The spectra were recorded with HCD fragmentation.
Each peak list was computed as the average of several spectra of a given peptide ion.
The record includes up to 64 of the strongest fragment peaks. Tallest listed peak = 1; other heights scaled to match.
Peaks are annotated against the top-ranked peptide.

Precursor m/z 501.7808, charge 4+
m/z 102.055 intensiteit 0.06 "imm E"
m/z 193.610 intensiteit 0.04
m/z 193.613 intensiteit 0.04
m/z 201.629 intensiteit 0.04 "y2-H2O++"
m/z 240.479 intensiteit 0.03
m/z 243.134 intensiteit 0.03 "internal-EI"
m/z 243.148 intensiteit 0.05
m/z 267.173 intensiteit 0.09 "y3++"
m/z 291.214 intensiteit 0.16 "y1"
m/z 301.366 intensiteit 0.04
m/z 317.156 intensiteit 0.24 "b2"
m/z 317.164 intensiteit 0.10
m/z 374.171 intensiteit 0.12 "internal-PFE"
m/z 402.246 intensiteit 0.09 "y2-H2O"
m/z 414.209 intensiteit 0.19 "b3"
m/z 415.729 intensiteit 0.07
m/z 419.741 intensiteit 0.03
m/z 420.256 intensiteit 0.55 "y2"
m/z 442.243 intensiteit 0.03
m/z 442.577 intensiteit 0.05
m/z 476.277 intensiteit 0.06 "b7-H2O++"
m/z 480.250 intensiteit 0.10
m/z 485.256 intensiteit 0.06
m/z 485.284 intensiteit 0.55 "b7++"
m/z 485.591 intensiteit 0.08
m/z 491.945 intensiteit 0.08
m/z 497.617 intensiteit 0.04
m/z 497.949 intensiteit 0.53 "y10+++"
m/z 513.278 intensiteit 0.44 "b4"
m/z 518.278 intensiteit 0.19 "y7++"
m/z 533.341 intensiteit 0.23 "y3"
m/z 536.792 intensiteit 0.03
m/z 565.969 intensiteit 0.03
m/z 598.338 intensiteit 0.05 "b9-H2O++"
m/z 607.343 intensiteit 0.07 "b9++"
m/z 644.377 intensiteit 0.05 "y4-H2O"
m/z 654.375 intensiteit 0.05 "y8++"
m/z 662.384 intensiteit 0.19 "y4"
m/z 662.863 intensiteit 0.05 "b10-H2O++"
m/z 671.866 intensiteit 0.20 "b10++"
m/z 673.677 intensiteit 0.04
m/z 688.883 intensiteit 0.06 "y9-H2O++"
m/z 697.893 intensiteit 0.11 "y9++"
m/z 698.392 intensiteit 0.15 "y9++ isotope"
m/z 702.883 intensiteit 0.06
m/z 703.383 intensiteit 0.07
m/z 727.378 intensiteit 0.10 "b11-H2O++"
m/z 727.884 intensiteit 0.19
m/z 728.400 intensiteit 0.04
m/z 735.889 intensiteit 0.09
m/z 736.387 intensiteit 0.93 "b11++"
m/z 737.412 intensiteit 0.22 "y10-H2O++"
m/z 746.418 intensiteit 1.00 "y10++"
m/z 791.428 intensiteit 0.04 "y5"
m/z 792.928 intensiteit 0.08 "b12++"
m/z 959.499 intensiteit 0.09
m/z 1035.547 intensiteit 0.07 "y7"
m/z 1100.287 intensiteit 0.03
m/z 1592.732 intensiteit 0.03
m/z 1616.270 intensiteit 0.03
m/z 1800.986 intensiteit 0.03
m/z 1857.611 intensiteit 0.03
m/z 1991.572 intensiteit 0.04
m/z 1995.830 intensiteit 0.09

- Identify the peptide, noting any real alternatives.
  [iTRAQ4plex]-DGPVPSK[iTRAQ4plex]PFEEIEK[iTRAQ4plex]
How sure: firm

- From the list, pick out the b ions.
  b2, b3, b4, b7, b9, b10, b11 and b12.

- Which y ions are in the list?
  y1, y2, y3, y4, y5, y7, y8, y9 and y10.

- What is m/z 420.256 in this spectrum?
  m/z 420.256 is due to y2, that is, the last 2 residues (EK), charge 1+.